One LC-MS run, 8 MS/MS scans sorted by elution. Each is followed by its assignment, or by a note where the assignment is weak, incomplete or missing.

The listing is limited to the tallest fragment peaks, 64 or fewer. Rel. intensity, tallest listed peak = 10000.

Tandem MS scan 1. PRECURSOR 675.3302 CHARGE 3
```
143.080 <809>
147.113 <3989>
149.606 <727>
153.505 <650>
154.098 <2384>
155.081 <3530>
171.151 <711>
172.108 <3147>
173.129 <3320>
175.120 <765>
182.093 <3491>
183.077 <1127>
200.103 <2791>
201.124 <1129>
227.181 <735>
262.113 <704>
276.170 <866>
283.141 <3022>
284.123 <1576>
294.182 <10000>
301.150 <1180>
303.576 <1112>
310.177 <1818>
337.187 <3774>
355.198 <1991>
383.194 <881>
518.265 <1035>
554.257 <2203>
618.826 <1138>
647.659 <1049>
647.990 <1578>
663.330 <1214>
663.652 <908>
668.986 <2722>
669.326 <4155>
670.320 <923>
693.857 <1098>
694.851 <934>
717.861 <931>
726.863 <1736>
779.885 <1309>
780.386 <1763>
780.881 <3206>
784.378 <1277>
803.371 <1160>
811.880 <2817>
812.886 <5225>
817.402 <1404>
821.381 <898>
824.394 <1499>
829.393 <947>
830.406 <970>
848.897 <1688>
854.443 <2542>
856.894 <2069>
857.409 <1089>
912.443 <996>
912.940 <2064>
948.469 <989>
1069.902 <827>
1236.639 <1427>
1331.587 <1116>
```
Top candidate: QATVGDINTERP(+15.99)GM(+15.99)LDFK 70%; none of these 30%
Peak labels: 147.11 [y1], 294.18 [y2], 669.33 [y5], 670.32 [y11(2+)], 726.86 [y12(2+)], 784.38 [y13(2+)], 812.89 [y14(2+)], 912.94 [y16(2+)], 948.47 [y17(2+)], 200.10 [b2], 301.15 [b3], 276.17 [y2-18], 821.38 [y7-18], 717.86 [y12-18(2+)], 780.88 [y14-64(2+)], 182.09 [b2-18], 183.08 [b2-17], 283.14 [b3-18], 284.12 [b3-17], 383.19 [b4-17], 554.26 [b6-18], 856.89 [b16-18(2+)], 172.11 [a2], 173.13 [int TV-28], 201.12 [int TV]

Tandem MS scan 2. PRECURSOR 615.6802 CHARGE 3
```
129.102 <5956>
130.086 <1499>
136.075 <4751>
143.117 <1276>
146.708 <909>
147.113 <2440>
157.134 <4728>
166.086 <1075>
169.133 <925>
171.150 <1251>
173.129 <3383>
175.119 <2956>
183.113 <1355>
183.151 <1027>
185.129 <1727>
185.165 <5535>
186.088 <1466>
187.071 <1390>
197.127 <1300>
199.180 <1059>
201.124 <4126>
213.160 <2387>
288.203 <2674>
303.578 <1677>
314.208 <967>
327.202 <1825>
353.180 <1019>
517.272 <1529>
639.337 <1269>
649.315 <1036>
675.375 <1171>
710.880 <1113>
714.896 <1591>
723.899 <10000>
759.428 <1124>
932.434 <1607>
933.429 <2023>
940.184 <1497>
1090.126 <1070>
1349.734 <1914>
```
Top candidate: VLNAPPGTSLISFSNKAK selected as M+1 90%
Mods: none | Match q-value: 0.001 | Stretches of unproven order: V1-L2, P6-A17
Peak labels: 147.11 [y1], 1349.73 [y13], 675.38 [y13(2+)], 723.90 [y14(2+)], 759.43 [y15(2+)], 213.16 [b2], 327.20 [b3], 129.10 [y1-18], 130.09 [y1-17], 201.12 [y2-17], 714.90 [y14-18(2+)], 185.17 [a2], 314.21 [int SLI], 353.18 [int PPGT]

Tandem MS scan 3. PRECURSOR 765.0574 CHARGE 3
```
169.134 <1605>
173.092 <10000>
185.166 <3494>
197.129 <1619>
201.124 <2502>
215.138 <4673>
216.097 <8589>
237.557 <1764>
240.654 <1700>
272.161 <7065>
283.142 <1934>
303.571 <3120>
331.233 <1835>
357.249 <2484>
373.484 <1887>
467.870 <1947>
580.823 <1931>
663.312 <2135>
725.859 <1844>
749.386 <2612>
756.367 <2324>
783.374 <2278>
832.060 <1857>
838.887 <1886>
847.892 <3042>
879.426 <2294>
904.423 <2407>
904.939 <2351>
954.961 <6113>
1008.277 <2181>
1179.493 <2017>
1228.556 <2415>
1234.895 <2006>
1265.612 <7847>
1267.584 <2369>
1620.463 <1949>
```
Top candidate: TAVITIEN(+0.98)GKPIQFNEQMMK 90%
Mods: deamidation on N8 | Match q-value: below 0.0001 | Stretches of unproven order: T1-A2, G9-K10, P11-K20
Peak labels: 1265.61 [y10], 725.86 [y12(2+)], 783.37 [y13(2+)], 847.89 [y14(2+)], 904.42 [y15(2+)], 954.96 [y16(2+)], 173.09 [b2], 272.16 [b3], 838.89 [y14-18(2+)]

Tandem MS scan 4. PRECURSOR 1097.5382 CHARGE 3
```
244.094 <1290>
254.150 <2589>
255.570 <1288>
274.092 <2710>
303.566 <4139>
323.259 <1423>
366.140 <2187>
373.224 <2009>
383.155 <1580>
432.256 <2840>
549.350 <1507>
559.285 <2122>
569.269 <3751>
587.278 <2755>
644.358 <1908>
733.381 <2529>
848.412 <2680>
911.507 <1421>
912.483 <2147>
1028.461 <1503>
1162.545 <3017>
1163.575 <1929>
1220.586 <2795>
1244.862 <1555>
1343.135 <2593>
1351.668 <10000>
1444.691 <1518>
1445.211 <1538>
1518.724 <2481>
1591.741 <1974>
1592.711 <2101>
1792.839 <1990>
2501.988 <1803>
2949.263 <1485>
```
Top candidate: GPVFGEPPALPHAGAVSLGEGQGSEVDVSDLGSR selected as M+2 85%; none of these 15%
Mods: none | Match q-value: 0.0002 | Stretches of unproven order: G1-V3, G5-E6, P7-L10, P11-L18, G19-Q22, S24-V26, V28-D30, L31-R34
Peak labels: 432.26 [y4], 733.38 [y7], 848.41 [y8], 1163.58 [y11], 1220.59 [y12], 1591.74 [y16], 1162.55 [y24(2+)], 1351.67 [y28(2+)], 1444.69 [y30(2+)], 254.15 [b3], 587.28 [b6], 1343.14 [y28-17(2+)], 569.27 [b6-18], 559.29 [a6], 244.09 [int GEG]

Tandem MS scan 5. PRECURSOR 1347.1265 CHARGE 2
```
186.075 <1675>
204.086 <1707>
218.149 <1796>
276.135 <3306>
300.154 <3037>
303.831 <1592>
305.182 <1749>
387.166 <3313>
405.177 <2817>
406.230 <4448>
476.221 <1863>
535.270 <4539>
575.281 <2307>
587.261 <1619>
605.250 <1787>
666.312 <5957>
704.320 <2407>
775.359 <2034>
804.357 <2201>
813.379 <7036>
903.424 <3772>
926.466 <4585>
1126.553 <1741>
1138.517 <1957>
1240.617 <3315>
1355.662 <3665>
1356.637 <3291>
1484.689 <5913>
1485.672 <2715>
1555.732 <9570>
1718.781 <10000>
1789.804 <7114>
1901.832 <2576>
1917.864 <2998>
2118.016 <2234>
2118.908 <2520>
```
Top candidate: AVEFQEAQAYAEDNSLLFMETSAK selected as M+1 99%
Mods: none | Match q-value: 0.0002 | Stretches of unproven order: A1-E3, F4-Q5, N14-L16, A23-K24
Peak labels: 218.15 [y2], 305.18 [y3], 406.23 [y4], 535.27 [y5], 666.31 [y6], 813.38 [y7], 926.47 [y8], 1240.62 [y11], 1355.66 [y12], 1484.69 [y13], 1555.73 [y14], 1718.78 [y15], 1789.80 [y16], 1917.86 [y17], 300.15 [b3], 575.28 [b5], 704.32 [b6], 775.36 [b7], 903.42 [b8], 276.14 [int FQ], 387.17 [int EFQ-18], 405.18 [int EFQ]

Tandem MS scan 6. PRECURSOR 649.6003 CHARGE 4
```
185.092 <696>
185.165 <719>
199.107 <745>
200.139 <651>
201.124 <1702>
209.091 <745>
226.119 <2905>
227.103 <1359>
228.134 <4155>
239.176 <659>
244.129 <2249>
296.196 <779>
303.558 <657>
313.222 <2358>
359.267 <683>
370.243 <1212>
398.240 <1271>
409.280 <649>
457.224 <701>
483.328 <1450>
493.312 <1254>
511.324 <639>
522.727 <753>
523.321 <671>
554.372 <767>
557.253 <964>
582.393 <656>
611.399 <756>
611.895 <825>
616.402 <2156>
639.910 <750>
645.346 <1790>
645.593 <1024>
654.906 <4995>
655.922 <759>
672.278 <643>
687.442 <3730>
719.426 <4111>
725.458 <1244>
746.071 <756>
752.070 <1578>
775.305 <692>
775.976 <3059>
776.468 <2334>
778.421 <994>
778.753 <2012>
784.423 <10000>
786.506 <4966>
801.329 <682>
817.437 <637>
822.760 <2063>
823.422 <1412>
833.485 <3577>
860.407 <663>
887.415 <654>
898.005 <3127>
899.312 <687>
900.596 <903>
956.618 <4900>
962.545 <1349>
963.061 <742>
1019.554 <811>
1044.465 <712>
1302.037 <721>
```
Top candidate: KDPSEDKEDIESNLLRPIGVALR selected as M+1 99%
Mods: none | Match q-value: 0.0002 | Stretches of unproven order: S4-E5, L14-R16, P17-R23
Peak labels: 725.46 [y7], 554.37 [y10(2+)], 611.40 [y11(2+)], 654.91 [y12(2+)], 719.43 [y13(2+)], 775.98 [y14(2+)], 833.49 [y15(2+)], 898.01 [y16(2+)], 1019.55 [y18(2+)], 752.07 [y20(3+)], 784.42 [y21(3+)], 822.76 [y22(3+)], 244.13 [b2], 557.25 [b5], 672.28 [b6], 1044.47 [b9], 522.73 [b9(2+)], 226.12 [b2-18], 227.10 [b2-17], 185.09 [int PS], 200.14 [int NL-28], 228.13 [int NL], 611.90 [y11(2+)+i]

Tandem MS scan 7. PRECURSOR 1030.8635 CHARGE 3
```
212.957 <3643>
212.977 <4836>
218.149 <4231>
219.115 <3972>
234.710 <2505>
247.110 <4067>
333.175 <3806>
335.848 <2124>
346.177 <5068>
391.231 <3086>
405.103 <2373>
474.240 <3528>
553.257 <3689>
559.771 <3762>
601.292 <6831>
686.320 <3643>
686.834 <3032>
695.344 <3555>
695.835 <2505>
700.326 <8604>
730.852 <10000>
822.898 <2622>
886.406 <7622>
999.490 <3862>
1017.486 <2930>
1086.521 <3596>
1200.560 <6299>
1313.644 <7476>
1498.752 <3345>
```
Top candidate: M(+15.99)VVGASGGTQITTSTALAIINSLWFGYDAK selected as M+2 90%
Mods: oxidation on M1 | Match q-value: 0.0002 | Stretches of unproven order: M1-V2, G4-A5, S6-I11, T12-I19, G26-Y27, A29-K30
Peak labels: 218.15 [y2], 333.18 [y3], 553.26 [y5], 700.33 [y6], 886.41 [y7], 999.49 [y8], 1086.52 [y9], 1200.56 [y10], 1313.64 [y11], 247.11 [b2], 346.18 [b3], 474.24 [b5], 1017.49 [b11], 219.12 [a2]

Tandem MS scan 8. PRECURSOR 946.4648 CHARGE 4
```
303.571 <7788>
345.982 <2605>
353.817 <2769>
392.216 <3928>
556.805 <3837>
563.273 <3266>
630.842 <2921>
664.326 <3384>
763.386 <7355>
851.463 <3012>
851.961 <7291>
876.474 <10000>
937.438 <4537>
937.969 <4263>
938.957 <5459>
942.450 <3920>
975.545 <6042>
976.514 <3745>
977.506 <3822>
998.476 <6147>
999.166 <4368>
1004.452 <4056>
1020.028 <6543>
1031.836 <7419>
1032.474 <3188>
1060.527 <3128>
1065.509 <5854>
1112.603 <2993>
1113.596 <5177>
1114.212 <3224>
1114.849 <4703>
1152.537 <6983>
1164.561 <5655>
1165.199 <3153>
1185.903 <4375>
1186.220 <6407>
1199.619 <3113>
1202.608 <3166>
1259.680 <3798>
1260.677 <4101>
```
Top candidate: LLTNM(+15.99)TVTNDHQDMLSSYITDLFHVLVTGNGSTK selected as M+1 45%; LLTNMTVTNDHQDM(+15.99)LSSYITDLFHVLVTGNGSTK selected as M+1 25%; LLTN(+0.98)M(+15.99)TVTNDHQDMLSSYITDLFHVLVTGNGSTK 5%; LLTNM(+15.99)TVTN(+0.98)DHQDMLSSYITDLFHVLVTGNGSTK 5%; none of these 20%
Peak labels (first sequence): 392.22 [y4], 563.27 [y6], 664.33 [y7], 763.39 [y8], 876.47 [y9], 975.55 [y10], 1112.60 [y11], 556.81 [y11(2+)], 1259.68 [y12], 851.46 [y16(2+)], 976.51 [y18(2+)], 1020.03 [y19(2+)], 1199.62 [y22(2+)], 998.48 [y27(3+)], 1114.21 [y30(3+)], 1185.90 [y32(3+)], 1032.47 [b18-17(2+)], 851.96 [y16(2+)+i], 1260.68 [y12+i]

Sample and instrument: The origin of the sample is Bos taurus. The sample: strain: German Holstein; material: kidney cortex and medulla; medium: total mixed ration, 15% crude protein. Digestion of the proteins employed trypsin. Recorded on Q Exactive HF.